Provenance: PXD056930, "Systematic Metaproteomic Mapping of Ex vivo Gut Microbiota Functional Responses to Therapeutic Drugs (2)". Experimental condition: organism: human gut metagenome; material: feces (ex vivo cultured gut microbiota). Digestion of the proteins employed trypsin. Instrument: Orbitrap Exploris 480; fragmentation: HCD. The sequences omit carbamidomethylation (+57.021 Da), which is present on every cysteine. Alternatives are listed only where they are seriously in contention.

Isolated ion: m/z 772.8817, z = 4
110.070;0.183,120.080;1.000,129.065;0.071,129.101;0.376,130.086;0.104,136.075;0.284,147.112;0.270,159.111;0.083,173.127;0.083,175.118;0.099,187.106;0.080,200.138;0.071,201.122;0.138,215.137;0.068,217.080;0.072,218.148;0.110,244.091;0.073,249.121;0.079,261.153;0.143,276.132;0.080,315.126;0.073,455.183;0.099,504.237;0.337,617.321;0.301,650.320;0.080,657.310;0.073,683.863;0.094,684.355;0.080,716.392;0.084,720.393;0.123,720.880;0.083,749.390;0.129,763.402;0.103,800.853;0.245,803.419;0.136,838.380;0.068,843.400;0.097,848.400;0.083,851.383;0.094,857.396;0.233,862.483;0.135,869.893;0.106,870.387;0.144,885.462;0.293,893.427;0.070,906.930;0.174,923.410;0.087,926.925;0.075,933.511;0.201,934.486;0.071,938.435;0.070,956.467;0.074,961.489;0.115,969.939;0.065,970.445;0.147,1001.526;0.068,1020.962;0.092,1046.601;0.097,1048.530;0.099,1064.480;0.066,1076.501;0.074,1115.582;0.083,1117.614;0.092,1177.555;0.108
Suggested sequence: TSEHPEIEKYVGDDIVVTDGTSVLGADNK (confidence 99%)
Molecular formula: C132H210N34O51
Mass error: +3.0 ppm
Residues the ladder does not order: T1-H4, P5-E8, K9-D14, T18-D19, G20-T21, G25-D27
Peak annotations: imm(H) = 110.070; y1-H2O = 129.101; y1-NH3 = 130.086; imm(Y) = 136.075; y1 = 147.112; internal GAD = 244.091; y2 = 261.153; b4 = 455.183; y5 = 504.237; y6 = 617.321; y7 = 716.392; b14++ = 800.853; y8 = 803.419; b15++ = 857.396; b16++ = 906.930; b8 = 923.410; b17++ = 956.467; y10 = 961.489; y12 = 1177.555